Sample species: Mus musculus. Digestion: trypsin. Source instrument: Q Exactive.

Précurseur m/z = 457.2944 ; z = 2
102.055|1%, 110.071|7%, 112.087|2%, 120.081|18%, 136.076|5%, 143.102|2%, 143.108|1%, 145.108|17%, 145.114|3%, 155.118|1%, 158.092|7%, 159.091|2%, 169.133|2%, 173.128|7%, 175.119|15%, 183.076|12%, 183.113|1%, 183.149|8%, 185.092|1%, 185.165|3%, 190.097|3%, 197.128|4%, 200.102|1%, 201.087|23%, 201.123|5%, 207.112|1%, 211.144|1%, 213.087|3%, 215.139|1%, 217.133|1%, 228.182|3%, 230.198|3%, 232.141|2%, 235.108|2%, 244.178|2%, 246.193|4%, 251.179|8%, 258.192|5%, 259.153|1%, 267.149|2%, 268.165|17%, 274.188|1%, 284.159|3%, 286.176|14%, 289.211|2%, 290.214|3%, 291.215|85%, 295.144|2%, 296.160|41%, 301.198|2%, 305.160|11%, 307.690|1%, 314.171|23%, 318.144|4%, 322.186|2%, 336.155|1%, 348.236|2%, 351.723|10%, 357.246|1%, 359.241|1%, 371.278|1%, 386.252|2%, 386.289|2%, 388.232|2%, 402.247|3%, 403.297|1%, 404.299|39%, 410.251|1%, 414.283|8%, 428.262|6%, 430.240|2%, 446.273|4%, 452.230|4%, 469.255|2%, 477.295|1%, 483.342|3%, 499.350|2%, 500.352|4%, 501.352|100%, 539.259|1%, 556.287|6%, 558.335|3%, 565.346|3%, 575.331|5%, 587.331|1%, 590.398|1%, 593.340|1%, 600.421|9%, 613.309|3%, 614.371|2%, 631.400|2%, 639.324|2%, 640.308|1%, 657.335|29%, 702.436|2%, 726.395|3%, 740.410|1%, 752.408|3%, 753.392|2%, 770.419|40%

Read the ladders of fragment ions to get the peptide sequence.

Taking the precursor at m/z 457.2944 with its charge of 2+, we get a neutral mass of 912.574 Da.

Series: y; read from: C-terminus; start: water plus a proton (19.018):
y1 291.215: +272.197 = K(+144.10)
y2 404.299: +113.084 = L/I
y3 501.352: +97.053 = P
y4 600.421: +99.069 = V
Remainder from the last y ion to MH+: 313.16 = a gap that this step does not resolve

Here is the b series, read from the N-terminus and starting from a proton (1.007):
b2 201.087: +200.080 = perhaps A + E (order unknown)
b3 314.171: +113.084 = L/I

These singly charged ions give only part of the sequence: [gap 200.080]LVPLK[+144.1021]. Mass does not tell L from I, so L stands for either.

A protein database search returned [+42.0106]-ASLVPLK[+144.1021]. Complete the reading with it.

[+42.0106]-AS accounts for the 200.080 gap (calc. 200.080).
Peptide mass: 912.577 Da (calculated).

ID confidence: 0.99
Peaks accounted for:
m/z 145.108: cleaved tag
m/z 169.133: internal-VP-CO
m/z 173.128: internal-SL-CO
m/z 183.076: b2-H2O
m/z 183.113: internal-SL-H2O
m/z 183.149: internal-PL-CO
m/z 197.128: internal-VP
m/z 201.087: b2
m/z 201.123: internal-SL
m/z 211.144: internal-PL
m/z 274.188: y1-NH3
m/z 286.176: a3
m/z 291.215: y1
m/z 296.160: b3-H2O
m/z 314.171: b3
m/z 386.289: y2-H2O
m/z 404.299: y2
m/z 483.342: y3-H2O
m/z 501.352: y3
m/z 600.421: y4